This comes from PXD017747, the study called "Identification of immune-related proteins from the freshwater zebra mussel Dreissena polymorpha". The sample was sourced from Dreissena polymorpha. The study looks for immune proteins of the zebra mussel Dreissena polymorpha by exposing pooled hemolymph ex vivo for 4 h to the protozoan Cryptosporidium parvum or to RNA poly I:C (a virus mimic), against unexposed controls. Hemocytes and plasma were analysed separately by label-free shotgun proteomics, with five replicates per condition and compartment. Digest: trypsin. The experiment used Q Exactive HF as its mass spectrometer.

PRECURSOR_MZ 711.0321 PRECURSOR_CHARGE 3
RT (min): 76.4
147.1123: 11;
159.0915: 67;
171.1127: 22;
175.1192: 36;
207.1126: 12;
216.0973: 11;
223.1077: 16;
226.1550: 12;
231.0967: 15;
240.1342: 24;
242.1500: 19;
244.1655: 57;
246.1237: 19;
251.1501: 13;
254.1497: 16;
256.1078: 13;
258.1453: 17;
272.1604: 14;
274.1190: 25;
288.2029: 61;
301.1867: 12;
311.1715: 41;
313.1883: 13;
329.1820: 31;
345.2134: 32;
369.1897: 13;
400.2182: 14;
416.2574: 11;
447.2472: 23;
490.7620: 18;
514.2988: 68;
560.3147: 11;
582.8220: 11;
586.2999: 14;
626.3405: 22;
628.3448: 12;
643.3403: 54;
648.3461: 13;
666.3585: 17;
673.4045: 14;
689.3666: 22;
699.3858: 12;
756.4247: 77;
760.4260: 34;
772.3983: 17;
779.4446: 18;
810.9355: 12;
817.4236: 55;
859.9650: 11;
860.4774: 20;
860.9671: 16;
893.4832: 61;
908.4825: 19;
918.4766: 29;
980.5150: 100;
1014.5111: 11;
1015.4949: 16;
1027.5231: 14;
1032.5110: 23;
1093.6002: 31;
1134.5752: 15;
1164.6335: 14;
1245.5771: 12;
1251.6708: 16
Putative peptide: WSIQAIGITENTGAC(cam)IATPK
Probability correct: 50%
Could also be: WSLQAIGITENTGAC(cam)IATPK, probability 50%
Neutral mass: 2130.074 Da
Identified fragments (first sequence): y1 at 147.1123; y2 at 244.1655; y3 at 345.2134; y6 at 689.3666; y8 at 817.4236; y9 at 918.4766; y10 at 1032.5110; b2 at 274.1190; b5 at 586.2999; b6 at 699.3858; y2-H2O at 226.1550; y10-H2O at 1014.5111; y10-NH3 at 1015.4949; y12-NH3 at 1245.5771; b2-H2O at 256.1078; b3-H2O at 369.1897; a2 at 246.1237; int(AIG) at 242.1500; int(GIT-H2O) at 254.1497; int(GIT) at 272.1604; int(SIQ-H2O) at 311.1715; int(IQA) at 313.1883; int(SIQ) at 329.1820; int(SIQA) at 400.2182; W immonium at 159.0915